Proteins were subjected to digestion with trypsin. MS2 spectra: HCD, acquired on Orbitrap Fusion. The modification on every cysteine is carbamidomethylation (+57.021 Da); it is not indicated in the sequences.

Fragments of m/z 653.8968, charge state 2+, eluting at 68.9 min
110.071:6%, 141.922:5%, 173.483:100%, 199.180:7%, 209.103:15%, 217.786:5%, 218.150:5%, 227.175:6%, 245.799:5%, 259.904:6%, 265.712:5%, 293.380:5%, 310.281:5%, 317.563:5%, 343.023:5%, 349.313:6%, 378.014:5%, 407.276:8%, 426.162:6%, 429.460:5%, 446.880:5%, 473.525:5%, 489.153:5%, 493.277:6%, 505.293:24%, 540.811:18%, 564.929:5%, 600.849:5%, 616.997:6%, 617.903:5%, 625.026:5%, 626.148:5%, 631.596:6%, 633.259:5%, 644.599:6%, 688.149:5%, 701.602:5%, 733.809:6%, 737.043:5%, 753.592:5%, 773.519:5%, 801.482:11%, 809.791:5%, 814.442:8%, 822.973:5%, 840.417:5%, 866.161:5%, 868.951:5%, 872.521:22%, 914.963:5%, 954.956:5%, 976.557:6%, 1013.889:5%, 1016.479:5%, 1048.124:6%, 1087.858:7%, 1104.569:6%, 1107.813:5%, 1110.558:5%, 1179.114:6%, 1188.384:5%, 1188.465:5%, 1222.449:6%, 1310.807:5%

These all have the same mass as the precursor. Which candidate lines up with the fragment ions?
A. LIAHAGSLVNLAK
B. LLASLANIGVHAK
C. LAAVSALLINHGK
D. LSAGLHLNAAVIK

A

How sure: 99%
Peak labels:
218.150 → y2
801.482 → y8
872.521 → y9
505.293 → y10(2+)
540.811 → y11(2+)
227.175 → b2
976.557 → b10
199.180 → a2
110.071 → Imm-H